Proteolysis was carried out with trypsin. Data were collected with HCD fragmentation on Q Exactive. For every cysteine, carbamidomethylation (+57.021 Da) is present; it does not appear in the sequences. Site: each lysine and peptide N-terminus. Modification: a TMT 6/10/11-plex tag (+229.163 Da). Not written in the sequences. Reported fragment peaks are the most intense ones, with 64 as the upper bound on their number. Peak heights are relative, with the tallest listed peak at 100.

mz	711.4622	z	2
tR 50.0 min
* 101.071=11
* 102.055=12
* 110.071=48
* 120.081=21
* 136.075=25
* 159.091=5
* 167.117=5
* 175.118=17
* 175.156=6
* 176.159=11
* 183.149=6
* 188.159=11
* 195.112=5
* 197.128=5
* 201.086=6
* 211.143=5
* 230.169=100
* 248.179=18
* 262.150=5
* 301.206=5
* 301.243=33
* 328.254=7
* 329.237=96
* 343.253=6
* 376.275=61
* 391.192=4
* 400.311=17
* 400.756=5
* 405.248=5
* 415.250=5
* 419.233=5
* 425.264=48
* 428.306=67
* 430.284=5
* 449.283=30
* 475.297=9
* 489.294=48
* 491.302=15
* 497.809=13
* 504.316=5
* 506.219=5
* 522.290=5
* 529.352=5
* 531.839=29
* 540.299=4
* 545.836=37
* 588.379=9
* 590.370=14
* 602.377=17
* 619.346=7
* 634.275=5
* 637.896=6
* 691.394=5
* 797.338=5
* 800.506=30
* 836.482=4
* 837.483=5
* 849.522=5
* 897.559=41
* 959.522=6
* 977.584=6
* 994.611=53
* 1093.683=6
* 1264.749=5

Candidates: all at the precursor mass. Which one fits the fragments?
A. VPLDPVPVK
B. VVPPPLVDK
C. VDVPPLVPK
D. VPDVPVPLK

VVPPPLVDK, listed as B. b and y ions matched: 3 for A, 12 for B, 3 for C and 3 for D.

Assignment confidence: 99%
Fragment assignments:
167.117  internal PP-CO
183.149  internal PL-CO
195.112  internal PP
197.128  internal VP
211.143  internal PL
230.169  intact tag
301.243  a1
329.237  b1
376.275  y1
400.311  a2
400.756  y5^2
405.248  internal PPPL
428.306  b2
449.283  y6^2
489.294  y7-NH3^2
491.302  y2
497.809  y7^2
504.316  internal PPPLV
522.290  internal PPLVD
590.370  y3
619.346  internal PPPLVD
800.506  y5
897.559  y6
977.584  y7-NH3
994.611  y7
1093.683  y8